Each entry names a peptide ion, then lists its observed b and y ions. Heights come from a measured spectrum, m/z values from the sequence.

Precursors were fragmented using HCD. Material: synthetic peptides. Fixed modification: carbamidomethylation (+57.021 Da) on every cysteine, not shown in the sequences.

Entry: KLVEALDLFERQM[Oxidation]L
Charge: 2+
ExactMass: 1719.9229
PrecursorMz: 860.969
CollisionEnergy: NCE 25
data:
- [795.421, 1000, "b13 2+"]
- [1067.519, 787, "y8"]
- [839.408, 735, "y6"]
- [769.445, 695, "b7"]
- [952.492, 669, "y7"]
- [654.419, 570, "b6"]
- [563.297, 537, "y4"]
- [541.334, 455, "b5"]
- [882.529, 452, "b8"]
- [341.255, 433, "b3"]
- [692.340, 411, "y5"]
- [1180.603, 377, "y9"]
- [470.297, 372, "b4"]
- [1251.640, 344, "y10"]
- [721.904, 271, "b12 2+"]
- [1029.598, 269, "b9"]
- [242.186, 267, "b2"]
- [1380.683, 234, "y11"]
- [279.137, 175, "y2"]
- [1479.751, 171, "y12"]
- [1158.641, 169, "b10"]
- [407.196, 125, "y3"]
- [1592.835, 84, "y13"]
- [796.921, 81, "y13 2+"]
- [740.379, 75, "y12 2+"]
- [1314.742, 60, "b11"]
- [657.874, 59, "b11 2+"]

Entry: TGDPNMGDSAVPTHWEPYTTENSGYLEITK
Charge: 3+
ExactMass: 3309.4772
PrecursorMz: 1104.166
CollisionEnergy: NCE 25
data:
- [1133.537, 1000, "y19 2+"]
- [1348.130, 486, "y24 2+"]
- [1045.426, 342, "b11"]
- [808.396, 285, "y14 2+"]
- [616.240, 261, "b6"]
- [1615.785, 255, "y14"]
- [848.357, 187, "b16 2+"]
- [1413.650, 164, "y25 2+"]
- [1183.071, 163, "y20 2+"]
- [1262.106, 162, "y22 2+"]
- [1519.198, 154, "y27 2+"]
- [1218.589, 105, "y21 2+"]
- [274.103, 103, "b3"]
- [1024.531, 97, "y9"]
- [485.199, 86, "b5"]
- [673.261, 85, "b7"]
- [1355.669, 84, "y12"]
- [1153.573, 82, "y10"]
- [1254.621, 77, "y11"]
- [1319.619, 76, "y23 2+"]
- [1744.828, 75, "y15"]
- [1470.672, 69, "y26 2+"]
- [248.160, 67, "y2"]
- [1695.707, 65, "b16"]
- [490.287, 65, "y4"]
- [978.415, 61, "b18 2+"]
- [946.357, 61, "b10"]
- [910.488, 57, "y8"]
- [788.288, 55, "b8"]
- [1034.487, 50, "y17 2+"]
- [823.456, 46, "y7"]
- [1930.907, 43, "y16"]
- [361.245, 42, "y3"]
- [875.320, 41, "b9"]
- [1518.732, 40, "y13"]
- [783.836, 34, "b15 2+"]
- [1028.939, 32, "b19 2+"]
- [1475.627, 32, "b27 2+"]
- [1243.526, 28, "b13"]
- [159.076, 26, "b2"]
- [678.338, 25, "y12 2+"]
- [147.113, 25, "y1"]

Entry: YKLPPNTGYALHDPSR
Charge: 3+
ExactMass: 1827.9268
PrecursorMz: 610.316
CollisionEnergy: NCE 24
data:
- [712.849, 1000, "y13 2+"]
- [769.392, 313, "y14 2+"]
- [405.250, 194, "b3"]
- [292.166, 193, "b2"]
- [664.323, 90, "y12 2+"]
- [359.204, 87, "y3"]
- [611.290, 29, "y5"]
- [735.872, 28, "b13 2+"]
- [398.209, 19, "y7 2+"]
- [474.231, 18, "y4"]
- [175.119, 17, "y1"]
- [553.287, 16, "b10 2+"]
- [306.148, 15, "y5 2+"]
- [1327.639, 15, "y12"]
- [678.359, 15, "b12 2+"]
- [517.769, 13, "b9 2+"]
- [615.797, 12, "y11 2+"]
- [558.775, 11, "y10 2+"]
- [724.374, 9, "y6"]
- [795.411, 9, "y7"]
- [1015.496, 7, "y9"]
- [362.690, 7, "y6 2+"]

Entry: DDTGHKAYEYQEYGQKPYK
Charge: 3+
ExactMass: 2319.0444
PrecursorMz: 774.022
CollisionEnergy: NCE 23
data:
- [719.299, 1000, "b12 2+"]
- [883.467, 901, "y7"]
- [407.229, 828, "y3"]
- [1012.510, 748, "y8"]
- [957.419, 710, "b16 2+"]
- [720.404, 651, "y6"]
- [654.778, 625, "b11 2+"]
- [590.749, 497, "b10 2+"]
- [897.938, 459, "y14 2+"]
- [800.831, 387, "b13 2+"]
- [442.237, 380, "y7 2+"]
- [833.891, 339, "y13 2+"]
- [652.320, 327, "y10 2+"]
- [994.979, 277, "y16 2+"]
- [654.284, 276, "b6"]
- [1087.477, 272, "b18 2+"]
- [1180.491, 261, "b10"]
- [798.372, 205, "y12 2+"]
- [893.371, 202, "b15 2+"]
- [1017.427, 200, "b9"]
- [1140.568, 191, "y9"]
- [535.324, 185, "y4"]
- [147.113, 181, "y1"]
- [526.189, 172, "b5"]
- [570.788, 163, "y9 2+"]
- [1303.632, 150, "y10"]
- [829.342, 140, "b14 2+"]
- [966.468, 132, "y15 2+"]
- [1045.503, 132, "y17 2+"]
- [231.061, 123, "b2"]
- [1437.592, 122, "b12"]

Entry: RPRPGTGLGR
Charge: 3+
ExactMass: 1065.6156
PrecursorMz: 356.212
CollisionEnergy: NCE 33
data:
- [455.764, 1000, "y9 2+"]
- [657.368, 606, "y7"]
- [402.246, 479, "y4"]
- [175.119, 431, "y1"]
- [254.161, 241, "b2"]
- [232.140, 237, "y2"]
- [503.294, 236, "y5"]
- [560.315, 230, "y6"]
- [446.759, 189, "b9 2+"]
- [345.224, 141, "y3"]

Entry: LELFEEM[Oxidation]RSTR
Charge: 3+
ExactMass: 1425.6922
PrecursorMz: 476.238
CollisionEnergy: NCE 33
data:
- [592.790, 1000, "y9 2+"]
- [243.134, 419, "b2"]
- [657.311, 417, "y10 2+"]
- [536.248, 396, "y8 2+"]
- [462.714, 134, "y7 2+"]
- [175.119, 123, "y1"]
- [333.671, 81, "y5 2+"]
- [398.193, 61, "y6 2+"]
- [356.218, 35, "b3"]
- [632.329, 27, "b5"]
- [276.167, 26, "y2"]

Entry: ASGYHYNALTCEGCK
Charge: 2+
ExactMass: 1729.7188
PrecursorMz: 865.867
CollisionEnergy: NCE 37
data:
- [364.165, 1000, "y3"]
- [754.286, 867, "y6"]
- [307.143, 744, "y2"]
- [516.220, 719, "b5"]
- [653.238, 670, "y5"]
- [864.363, 635, "b8"]
- [1215.513, 563, "y10"]
- [679.283, 492, "b6"]
- [493.208, 469, "y4"]
- [1052.450, 458, "y9"]
- [147.113, 446, "y1"]
- [793.326, 360, "b7"]
- [867.370, 342, "y7"]
- [938.407, 314, "y8"]
- [676.790, 294, "y11 2+"]
- [977.448, 263, "b9"]
- [1352.572, 118, "y11"]
- [216.098, 80, "b3"]
- [397.167, 80, "b7 2+"]
- [489.227, 70, "b9 2+"]
- [1078.495, 69, "b10"]
- [379.161, 61, "b4"]
- [159.076, 60, "b2"]

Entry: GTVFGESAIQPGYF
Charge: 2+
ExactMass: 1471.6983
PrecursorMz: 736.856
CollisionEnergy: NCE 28
data:
- [483.224, 1000, "y4"]
- [166.086, 223, "y1"]
- [329.150, 169, "y2"]
- [990.489, 121, "b10"]
- [611.282, 107, "y5"]
- [862.430, 81, "b9"]
- [1144.563, 76, "b12"]
- [749.346, 72, "b8"]
- [258.145, 60, "b3"]
- [591.277, 50, "b6"]
- [386.171, 30, "y3"]
- [405.213, 24, "b4"]

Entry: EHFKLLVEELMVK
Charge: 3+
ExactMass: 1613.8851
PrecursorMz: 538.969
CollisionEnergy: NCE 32
data:
- [748.391, 1000, "y6"]
- [847.459, 592, "y7"]
- [147.113, 576, "y1"]
- [619.348, 486, "y5"]
- [267.109, 446, "b2"]
- [246.181, 404, "y2"]
- [377.222, 288, "y3"]
- [490.306, 262, "y4"]
- [960.543, 172, "y8"]
- [655.356, 164, "b5"]
- [414.177, 157, "b3"]
- [768.440, 146, "b6"]
- [563.301, 136, "b9 2+"]
- [1073.627, 102, "y9"]
- [384.724, 99, "b6 2+"]
- [542.272, 99, "b4"]
- [619.843, 92, "b10 2+"]
- [674.899, 91, "y11 2+"]
- [328.182, 58, "b5 2+"]
- [424.233, 51, "y7 2+"]
- [743.429, 35, "y12 2+"]
- [434.258, 31, "b7 2+"]
- [1125.594, 31, "b9"]
- [867.509, 29, "b7"]
- [1238.678, 24, "b10"]
- [498.779, 17, "b8 2+"]

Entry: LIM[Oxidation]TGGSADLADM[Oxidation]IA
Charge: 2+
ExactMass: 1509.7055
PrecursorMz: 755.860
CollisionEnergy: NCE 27
data:
- [862.398, 1000, "b9"]
- [1161.546, 804, "b12"]
- [374.211, 741, "b3"]
- [203.139, 731, "y2"]
- [1308.581, 537, "b13"]
- [975.482, 436, "b10"]
- [350.174, 357, "y3"]
- [1046.519, 346, "b11"]
- [227.175, 312, "b2"]
- [747.371, 308, "b8"]
- [475.258, 259, "b4"]
- [676.333, 256, "b7"]
- [465.201, 232, "y4"]
- [532.280, 203, "b5"]
- [589.301, 191, "b6"]
- [536.238, 115, "y5"]
- [649.323, 109, "y6"]

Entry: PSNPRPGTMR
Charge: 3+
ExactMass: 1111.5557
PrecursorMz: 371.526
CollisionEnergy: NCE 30
data:
- [508.259, 1000, "y9 2+"]
- [175.119, 309, "y1"]
- [407.721, 242, "y7 2+"]
- [561.281, 241, "y5"]
- [464.743, 204, "y8 2+"]
- [185.092, 69, "b2"]
- [814.435, 17, "y7"]